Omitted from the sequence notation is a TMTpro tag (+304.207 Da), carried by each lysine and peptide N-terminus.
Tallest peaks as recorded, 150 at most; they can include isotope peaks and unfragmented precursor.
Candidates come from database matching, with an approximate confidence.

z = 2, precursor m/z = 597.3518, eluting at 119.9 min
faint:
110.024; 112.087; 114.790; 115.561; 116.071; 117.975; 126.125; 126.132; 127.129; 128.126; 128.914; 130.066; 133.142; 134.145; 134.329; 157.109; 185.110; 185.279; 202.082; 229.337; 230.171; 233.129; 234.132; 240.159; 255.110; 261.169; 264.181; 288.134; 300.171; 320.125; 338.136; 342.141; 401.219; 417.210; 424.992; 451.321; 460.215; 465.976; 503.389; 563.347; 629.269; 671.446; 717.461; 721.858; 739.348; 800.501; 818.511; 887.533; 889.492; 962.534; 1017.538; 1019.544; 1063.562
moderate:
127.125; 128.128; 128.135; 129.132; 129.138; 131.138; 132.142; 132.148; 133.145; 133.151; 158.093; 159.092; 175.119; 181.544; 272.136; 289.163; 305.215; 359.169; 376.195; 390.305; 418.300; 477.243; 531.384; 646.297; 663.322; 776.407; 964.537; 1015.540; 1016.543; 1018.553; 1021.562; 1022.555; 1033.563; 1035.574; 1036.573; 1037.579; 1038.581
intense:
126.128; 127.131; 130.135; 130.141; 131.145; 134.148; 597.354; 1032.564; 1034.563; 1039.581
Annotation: [(112.087, "imm R-17"), (126.125, "reporter"), (126.128, "reporter"), (126.132, "reporter"), (127.125, "reporter"), (127.129, "reporter"), (127.131, "reporter"), (128.126, "reporter"), (128.128, "reporter"), (128.135, "reporter"), (129.132, "reporter"), (129.138, "reporter"), (130.135, "reporter"), (130.141, "reporter"), (131.138, "reporter"), (131.145, "reporter"), (132.142, "reporter"), (132.148, "reporter"), (133.142, "reporter"), (133.145, "reporter"), (133.151, "reporter"), (134.145, "reporter"), (134.148, "reporter"), (157.109, "y(1)-18"), (158.093, "y(1)-17"), (159.092, "imm W"), (175.119, "y(1)"), (272.136, "y(2)-17"), (289.163, "y(2)"), (305.215, "intact tag"), (359.169, "y(3)-17"), (376.195, "y(3)"), (390.305, "a(1)"), (401.219, "internal IWT"), (418.300, "b(1)"), (460.215, "y(4)-17"), (477.243, "y(4)"), (503.389, "a(2)"), (531.384, "b(2)"), (597.354, "precursor^2"), (646.297, "y(5)-17"), (663.322, "y(5)"), (717.461, "b(3)"), (776.407, "y(6)"), (800.501, "b(4)-18"), (818.511, "b(4)"), (887.533, "b(5)-18")]
Proposed sequence: LIWTSNR (firm, 99%)
Formula: C48[13C]7H89N13[15N]2O14
Theoretical neutral mass: 1192.6889 Da
Precursor mass error: +0.1 ppm
Matched intensity: 65%
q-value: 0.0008
Organism: Mus musculus
Measured neutral mass: 1192.689 Da

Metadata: Material from Mus musculus was analysed. The sample: strain: Ts65Dn x B6C3F1 offspring; material: cerebral cortex synaptic fraction; extract: Triton-insoluble synaptic fraction. The sample was digested using trypsin. Instrument used: Orbitrap Fusion.